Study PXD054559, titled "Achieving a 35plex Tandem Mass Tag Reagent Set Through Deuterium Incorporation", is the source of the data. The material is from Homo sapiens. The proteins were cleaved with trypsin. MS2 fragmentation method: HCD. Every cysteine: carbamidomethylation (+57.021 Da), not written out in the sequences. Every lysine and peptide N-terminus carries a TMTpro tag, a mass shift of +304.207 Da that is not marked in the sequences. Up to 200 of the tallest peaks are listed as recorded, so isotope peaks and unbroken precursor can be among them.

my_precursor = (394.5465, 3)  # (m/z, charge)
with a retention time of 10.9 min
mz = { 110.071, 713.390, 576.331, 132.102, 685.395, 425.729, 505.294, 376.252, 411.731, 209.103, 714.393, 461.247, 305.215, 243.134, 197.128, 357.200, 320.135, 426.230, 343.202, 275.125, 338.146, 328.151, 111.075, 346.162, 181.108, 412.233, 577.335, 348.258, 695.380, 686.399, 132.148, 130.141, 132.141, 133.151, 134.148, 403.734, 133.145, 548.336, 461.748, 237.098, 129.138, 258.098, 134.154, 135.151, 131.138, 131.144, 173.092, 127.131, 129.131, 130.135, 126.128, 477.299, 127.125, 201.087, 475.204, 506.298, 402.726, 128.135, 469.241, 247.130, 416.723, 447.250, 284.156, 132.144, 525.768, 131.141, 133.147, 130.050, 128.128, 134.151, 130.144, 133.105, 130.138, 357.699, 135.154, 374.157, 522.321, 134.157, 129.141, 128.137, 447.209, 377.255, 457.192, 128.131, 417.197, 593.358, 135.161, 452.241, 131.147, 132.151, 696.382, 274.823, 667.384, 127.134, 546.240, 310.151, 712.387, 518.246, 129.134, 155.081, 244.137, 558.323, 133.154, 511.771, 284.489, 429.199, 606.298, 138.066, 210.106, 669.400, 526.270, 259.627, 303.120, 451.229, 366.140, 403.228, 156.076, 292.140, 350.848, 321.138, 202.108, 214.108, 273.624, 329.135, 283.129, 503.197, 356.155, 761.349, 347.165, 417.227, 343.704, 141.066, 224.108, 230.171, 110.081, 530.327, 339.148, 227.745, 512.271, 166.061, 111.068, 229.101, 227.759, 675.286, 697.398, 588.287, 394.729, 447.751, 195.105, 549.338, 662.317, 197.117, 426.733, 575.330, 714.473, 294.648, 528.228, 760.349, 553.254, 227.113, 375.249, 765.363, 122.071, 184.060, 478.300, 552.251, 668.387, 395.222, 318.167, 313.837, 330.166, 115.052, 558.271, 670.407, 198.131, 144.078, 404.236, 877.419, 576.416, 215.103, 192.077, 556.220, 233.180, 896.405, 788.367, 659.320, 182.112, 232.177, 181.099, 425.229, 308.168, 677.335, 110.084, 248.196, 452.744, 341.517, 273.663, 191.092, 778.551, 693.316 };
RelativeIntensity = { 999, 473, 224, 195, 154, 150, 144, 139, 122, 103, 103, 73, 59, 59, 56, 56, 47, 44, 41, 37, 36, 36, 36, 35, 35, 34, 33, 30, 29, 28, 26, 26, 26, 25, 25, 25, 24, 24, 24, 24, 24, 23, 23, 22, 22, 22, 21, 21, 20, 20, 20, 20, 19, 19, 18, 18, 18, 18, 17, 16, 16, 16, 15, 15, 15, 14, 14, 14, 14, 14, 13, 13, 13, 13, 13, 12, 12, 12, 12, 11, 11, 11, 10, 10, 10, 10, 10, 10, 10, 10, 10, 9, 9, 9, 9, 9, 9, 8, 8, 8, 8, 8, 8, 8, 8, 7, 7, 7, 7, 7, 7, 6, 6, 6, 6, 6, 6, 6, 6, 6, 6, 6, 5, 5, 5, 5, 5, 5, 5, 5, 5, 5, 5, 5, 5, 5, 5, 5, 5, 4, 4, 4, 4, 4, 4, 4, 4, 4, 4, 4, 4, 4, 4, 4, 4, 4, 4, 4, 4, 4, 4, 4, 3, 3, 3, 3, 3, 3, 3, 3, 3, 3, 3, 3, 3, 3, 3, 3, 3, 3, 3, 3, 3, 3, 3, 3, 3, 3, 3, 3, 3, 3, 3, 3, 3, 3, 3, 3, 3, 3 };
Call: AEAHHAEL
Posterior probability: 0.99
Formula: C45[13C]7H81N13[15N]2O16
Calculated mass: 1180.6161 Da
Mass error: +1.3 ppm
Bonds covered: 7 of 7
Observed mass: 1180.618 Da
Fragment matches:
* 110.071 = imm H
* 126.128 = reporter ion
* 127.125 = reporter ion
* 127.131 = reporter ion
* 127.134 = reporter ion
* 128.128 = reporter ion
* 128.131 = reporter ion
* 128.135 = reporter ion
* 128.137 = reporter ion
* 129.131 = reporter ion
* 129.134 = reporter ion
* 129.138 = reporter ion
* 129.141 = reporter ion
* 130.135 = reporter ion
* 130.138 = reporter ion
* 130.141 = reporter ion
* 130.144 = reporter ion
* 131.138 = reporter ion
* 131.141 = reporter ion
* 131.144 = reporter ion
* 131.147 = reporter ion
* 132.141 = reporter ion
* 132.144 = reporter ion
* 132.148 = reporter ion
* 132.151 = reporter ion
* 133.145 = reporter ion
* 133.147 = reporter ion
* 133.151 = reporter ion
* 133.154 = reporter ion
* 134.148 = reporter ion
* 134.151 = reporter ion
* 134.154 = reporter ion
* 134.157 = reporter ion
* 135.151 = reporter ion
* 135.154 = reporter ion
* 135.161 = reporter ion
* 173.092 = int(EA-28)
* 181.108 = int(AH-28)
* 182.112 = int(AH-28) 13C
* 201.087 = int(EA)
* 209.103 = int(AH)
* 210.106 = int(AH) 13C
* 243.134 = y2-18
* 244.137 = y2-18 13C
* 247.130 = int(HH-28)
* 275.125 = int(HH)
* 294.648 = y5-18^2+
* 305.215 = intact tag
* 320.135 = int(EAH-18)
* 321.138 = int(EAH-18) 13C
* 330.166 = y6-18^2+
* 338.146 = int(EAH)
* 339.148 = int(EAH) 13C
* 346.162 = int(AHH)
* 347.165 = int(AHH) 13C
* 348.258 = a1
* 357.200 = b4^2+
* 357.699 = b4^2+ 13C
* 376.252 = b1
* 377.255 = b1 13C
* 416.723 = b5-18^2+
* 417.197 = int(AHHA)
* 417.227 = b5-18^2+ 13C
* 425.729 = b5^2+
* 426.230 = b5^2+ 13C
* 426.733 = b5^2+ 13C2
* 451.229 = y4-18
* 452.241 = b6-18^2+
* 452.744 = b6-18^2+ 13C
* 461.247 = b6^2+
* 461.748 = b6^2+ 13C
* 469.241 = y4
* 475.204 = int(EAHH)
* 477.299 = a2
* 478.300 = a2 13C
* 505.294 = b2
* 506.298 = b2 13C
* 525.768 = b7^2+
* 526.270 = b7^2+ 13C
* 548.336 = a3
* 549.338 = a3 13C
* 558.323 = b3-18
* 576.331 = b3
* 577.335 = b3 13C
* 588.287 = y5-18
* 606.298 = y5
* 677.335 = y6
* 685.395 = a4
* 686.399 = a4 13C
* 695.380 = b4-18
* 696.382 = b4-18 13C
* 713.390 = b4
* 714.393 = b4 13C
* 788.367 = y7-18